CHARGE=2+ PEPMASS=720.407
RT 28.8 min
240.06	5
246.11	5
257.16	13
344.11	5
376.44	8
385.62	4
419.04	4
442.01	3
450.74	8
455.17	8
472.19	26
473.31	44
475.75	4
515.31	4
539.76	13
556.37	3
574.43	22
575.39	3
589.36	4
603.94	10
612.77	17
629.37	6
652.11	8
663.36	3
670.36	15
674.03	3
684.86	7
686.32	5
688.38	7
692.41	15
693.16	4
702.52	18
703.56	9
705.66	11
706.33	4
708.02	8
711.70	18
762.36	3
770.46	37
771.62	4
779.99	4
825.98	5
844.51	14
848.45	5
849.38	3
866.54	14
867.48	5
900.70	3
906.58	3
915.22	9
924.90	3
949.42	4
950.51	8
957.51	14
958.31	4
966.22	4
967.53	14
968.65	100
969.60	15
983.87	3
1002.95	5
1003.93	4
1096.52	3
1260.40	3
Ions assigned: y1 (376.44), y2 (473.31), y3 (574.43), y5 (770.46), y7 (968.65), y9^2 (612.77), b3 (344.11), b4 (472.19), b6 (670.36), b8 (866.54), b9 (967.53), y3-H2O (556.37), y9-H2O^2 (603.94), b4-NH3 (455.17), b8-H2O (848.45), b9-H2O (949.42), b9-NH3 (950.51), precursor-H2O^2 (711.70), y3 M+1 (575.39), y5 M+1 (771.62), b8 M+1 (867.48), y7 M+1 (969.60)
First choice: SQQQPTPVTPK(+229.16)
Match probability: 99%
Modifications: a TMT 6/10/11-plex tag on K11; Monoisotopic mass: 1438.7983 Da; Share of listed intensity explained: 59%; Bonds covered: 7 of 10; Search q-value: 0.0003; Taxon: Homo sapiens; Residues whose order the peaks leave open: S1-Q2, P5-T6, P7-V8

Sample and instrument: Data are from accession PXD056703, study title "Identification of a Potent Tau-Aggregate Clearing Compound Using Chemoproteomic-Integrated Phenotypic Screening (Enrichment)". The specimen is from Homo sapiens. Chemoproteomic target identification for a tau-aggregate clearing compound: SH-SY5Y cells were treated with photoaffinity/alkyne probe compounds with or without excess competitor compound, and probe-labelled proteins were enriched and quantified by TMT multiplexing. The study aims to find the protein targets (e.g. ER thioredoxin-domain proteins) that mediate tau aggregate clearance. The peptides come from proteins digested with trypsin. MS instrument: Orbitrap Fusion Lumos | fragmentation: CID. Expect fragment mass errors of up to 0.5 m/z.